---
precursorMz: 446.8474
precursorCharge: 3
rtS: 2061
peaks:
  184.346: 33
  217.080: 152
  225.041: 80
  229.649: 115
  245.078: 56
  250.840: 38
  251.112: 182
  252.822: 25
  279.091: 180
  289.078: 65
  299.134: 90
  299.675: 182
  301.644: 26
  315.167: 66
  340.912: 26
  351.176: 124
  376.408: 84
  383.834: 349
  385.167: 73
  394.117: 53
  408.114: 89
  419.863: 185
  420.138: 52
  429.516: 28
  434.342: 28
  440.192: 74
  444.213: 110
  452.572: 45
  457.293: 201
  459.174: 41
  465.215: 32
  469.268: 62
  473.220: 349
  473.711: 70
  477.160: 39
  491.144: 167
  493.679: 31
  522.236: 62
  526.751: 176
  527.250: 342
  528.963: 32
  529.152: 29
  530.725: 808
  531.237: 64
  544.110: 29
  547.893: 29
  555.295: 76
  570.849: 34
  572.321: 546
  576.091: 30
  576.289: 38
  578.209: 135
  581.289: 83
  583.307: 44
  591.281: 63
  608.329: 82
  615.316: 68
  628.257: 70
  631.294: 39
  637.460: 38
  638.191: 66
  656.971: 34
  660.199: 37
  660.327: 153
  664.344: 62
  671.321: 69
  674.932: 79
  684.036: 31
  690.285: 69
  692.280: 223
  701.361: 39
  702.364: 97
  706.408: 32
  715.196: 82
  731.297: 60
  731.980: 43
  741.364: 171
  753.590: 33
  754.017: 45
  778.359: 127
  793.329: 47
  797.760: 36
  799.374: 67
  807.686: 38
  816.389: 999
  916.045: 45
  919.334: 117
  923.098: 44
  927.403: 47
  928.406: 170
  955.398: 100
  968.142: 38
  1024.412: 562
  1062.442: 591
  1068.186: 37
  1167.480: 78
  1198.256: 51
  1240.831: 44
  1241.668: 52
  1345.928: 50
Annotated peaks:
ion	m/z
y6²⁺	351.176
b3	394.117
y4	457.293
y8²⁺	473.220
y9²⁺	530.725
y5-NH3	555.295
y5	572.321
b5	638.191
y6	701.361
y7-NH3	799.374
y7	816.389
y8-H2O	927.403
y8-NH3	928.406
Putative IDs:
- DYDEDEDGRPK - confident
Modifications: none | Chemical formula: C54H79N15O25 | Monoisotopic mass: 1337.5372 Da | Precursor mass error: -12.5 ppm | Bonds covered: 6 of 10 | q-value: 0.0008 | Order not fixed by the main ion series: D1-Y2, G8-K11

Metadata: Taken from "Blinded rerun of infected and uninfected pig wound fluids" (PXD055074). Sample origin: Sus scrofa domesticus. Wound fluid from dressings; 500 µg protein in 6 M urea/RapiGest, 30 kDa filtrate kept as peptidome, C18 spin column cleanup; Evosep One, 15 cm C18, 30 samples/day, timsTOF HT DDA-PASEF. Sample conditions: material: wound fluid from dressing; time: 24 hours post infection (day 1); extract: endogenous peptides (30 kDa filtrate). Proteins were subjected to digestion with trypsin. MS instrument: timsTOF HT.